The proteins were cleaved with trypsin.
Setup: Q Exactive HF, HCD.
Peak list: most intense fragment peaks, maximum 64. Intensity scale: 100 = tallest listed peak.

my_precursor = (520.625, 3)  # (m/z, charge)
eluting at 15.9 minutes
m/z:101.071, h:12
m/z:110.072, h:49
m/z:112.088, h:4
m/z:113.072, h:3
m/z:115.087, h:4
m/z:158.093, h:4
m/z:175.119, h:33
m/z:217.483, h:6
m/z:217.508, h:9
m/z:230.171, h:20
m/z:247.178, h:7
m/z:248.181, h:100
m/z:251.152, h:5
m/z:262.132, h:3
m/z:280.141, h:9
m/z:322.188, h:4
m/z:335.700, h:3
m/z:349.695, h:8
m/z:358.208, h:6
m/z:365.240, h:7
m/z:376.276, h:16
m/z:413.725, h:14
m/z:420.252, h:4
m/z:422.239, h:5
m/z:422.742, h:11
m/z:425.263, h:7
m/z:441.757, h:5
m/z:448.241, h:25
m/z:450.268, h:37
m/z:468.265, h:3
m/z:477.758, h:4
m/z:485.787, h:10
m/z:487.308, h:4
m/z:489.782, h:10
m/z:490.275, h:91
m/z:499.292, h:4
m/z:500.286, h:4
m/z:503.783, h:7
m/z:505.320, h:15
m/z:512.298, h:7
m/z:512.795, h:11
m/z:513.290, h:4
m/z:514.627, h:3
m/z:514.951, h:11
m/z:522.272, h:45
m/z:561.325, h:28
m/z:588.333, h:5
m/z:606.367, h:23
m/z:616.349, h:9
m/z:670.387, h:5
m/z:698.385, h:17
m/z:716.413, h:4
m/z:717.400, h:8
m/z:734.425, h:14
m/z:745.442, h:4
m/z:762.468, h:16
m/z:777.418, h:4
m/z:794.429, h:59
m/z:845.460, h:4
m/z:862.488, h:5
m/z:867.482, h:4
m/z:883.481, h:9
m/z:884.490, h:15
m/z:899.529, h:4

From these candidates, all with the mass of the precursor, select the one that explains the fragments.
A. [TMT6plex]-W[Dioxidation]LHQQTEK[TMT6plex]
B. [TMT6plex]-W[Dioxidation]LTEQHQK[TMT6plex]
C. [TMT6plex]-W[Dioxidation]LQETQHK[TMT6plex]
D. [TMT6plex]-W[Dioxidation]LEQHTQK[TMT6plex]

Answer: A
Compare the matched b and y ions: 11 for A, 3 for B, 3 for C and 3 for D.

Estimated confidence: 0.90
Annotation: 376.276 [y1 +K[TMT6plex]] | 505.320 [y2 +E] | 606.367 [y3 +T] | 734.425 [y4 +Q] | 862.488 [y5 +Q] | 448.241 [b1 +[TMT6plex]-W[Dioxidation]] | 561.325 [b2 +L] | 698.385 [b3 +H] | 349.695 [b3^2] | 413.725 [b4^2 +Q] | 477.758 [b5^2 +Q] | 487.308 [y2-H2O] | 716.413 [y4-H2O] | 717.400 [y4-NH3] | 845.460 [y5-NH3] | 422.742 [y5-H2O^2] | 670.387 [a3] | 514.627 [prec-H2O^3] | 514.951 [prec-NH3^3] | 101.071 [immonium Q] | 110.072 [immonium H] | 230.171 [cleaved tag]